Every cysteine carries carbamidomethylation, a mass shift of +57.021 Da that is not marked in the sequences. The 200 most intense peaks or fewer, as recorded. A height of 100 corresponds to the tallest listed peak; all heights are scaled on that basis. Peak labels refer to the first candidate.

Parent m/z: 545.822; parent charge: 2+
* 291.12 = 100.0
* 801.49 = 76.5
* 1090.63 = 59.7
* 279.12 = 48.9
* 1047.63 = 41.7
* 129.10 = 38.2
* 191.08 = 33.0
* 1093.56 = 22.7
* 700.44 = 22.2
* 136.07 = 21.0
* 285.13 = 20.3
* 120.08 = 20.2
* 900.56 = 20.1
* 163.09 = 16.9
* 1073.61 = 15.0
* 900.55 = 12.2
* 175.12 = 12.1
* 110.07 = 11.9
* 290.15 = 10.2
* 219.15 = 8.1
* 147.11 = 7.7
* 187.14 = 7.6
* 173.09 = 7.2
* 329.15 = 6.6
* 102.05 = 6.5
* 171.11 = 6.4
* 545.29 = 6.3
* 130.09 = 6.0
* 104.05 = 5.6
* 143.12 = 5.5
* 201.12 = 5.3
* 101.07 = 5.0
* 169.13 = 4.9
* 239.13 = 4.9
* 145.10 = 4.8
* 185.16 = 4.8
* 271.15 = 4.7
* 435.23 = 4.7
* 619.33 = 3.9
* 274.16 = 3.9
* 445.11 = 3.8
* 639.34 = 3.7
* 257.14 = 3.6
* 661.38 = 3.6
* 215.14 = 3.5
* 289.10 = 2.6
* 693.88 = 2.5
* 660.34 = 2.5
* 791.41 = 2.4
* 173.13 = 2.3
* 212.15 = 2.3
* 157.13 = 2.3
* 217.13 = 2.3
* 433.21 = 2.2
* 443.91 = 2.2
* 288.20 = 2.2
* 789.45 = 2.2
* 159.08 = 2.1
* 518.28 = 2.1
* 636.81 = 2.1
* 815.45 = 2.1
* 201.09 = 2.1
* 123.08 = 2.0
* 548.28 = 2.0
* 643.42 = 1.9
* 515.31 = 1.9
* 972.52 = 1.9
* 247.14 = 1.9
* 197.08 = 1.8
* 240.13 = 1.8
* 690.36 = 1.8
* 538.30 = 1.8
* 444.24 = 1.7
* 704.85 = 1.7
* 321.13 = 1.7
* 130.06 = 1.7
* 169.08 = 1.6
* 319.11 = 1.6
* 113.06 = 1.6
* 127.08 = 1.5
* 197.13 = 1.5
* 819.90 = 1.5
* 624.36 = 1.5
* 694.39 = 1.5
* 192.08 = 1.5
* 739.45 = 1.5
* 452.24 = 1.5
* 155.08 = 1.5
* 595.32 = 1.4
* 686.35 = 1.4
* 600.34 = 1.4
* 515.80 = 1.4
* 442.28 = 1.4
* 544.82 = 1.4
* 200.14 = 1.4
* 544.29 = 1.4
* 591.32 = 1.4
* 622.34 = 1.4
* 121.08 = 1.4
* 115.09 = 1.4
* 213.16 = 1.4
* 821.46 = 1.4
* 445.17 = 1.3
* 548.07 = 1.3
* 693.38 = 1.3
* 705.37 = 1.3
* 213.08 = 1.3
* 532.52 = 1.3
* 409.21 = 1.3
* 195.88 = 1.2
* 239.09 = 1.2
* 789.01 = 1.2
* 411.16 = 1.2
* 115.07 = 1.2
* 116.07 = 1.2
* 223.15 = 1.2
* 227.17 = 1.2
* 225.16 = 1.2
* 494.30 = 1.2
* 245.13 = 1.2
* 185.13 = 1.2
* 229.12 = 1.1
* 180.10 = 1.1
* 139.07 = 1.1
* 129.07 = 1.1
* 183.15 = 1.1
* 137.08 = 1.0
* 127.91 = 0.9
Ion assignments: 175.12 -> y1 | 288.20 -> y2 | 643.42 -> y5 | 700.44 -> y6 | 801.49 -> y7 | 900.56 -> y8 | 191.08 -> b1 | 290.15 -> b2 | 163.09 -> a1 | 1090.63 -> p | 120.08 -> immonium F | 121.08 -> immonium F 13C | 192.08 -> b1 13C
Leading candidate: [Carbamyl]-FVTGNKILR
ID confidence: 75%
Neutral mass: 1089.629 Da

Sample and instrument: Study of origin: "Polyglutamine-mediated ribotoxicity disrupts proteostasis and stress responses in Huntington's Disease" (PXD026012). The study covers Homo sapiens and Mus musculus. Sample conditions: method: HCD, Orbitrap MS/MS peak list (MaxQuant). Cleavage enzyme: trypsin. Fragment peaks have been charge-reduced to 1+ wherever their charge could be determined.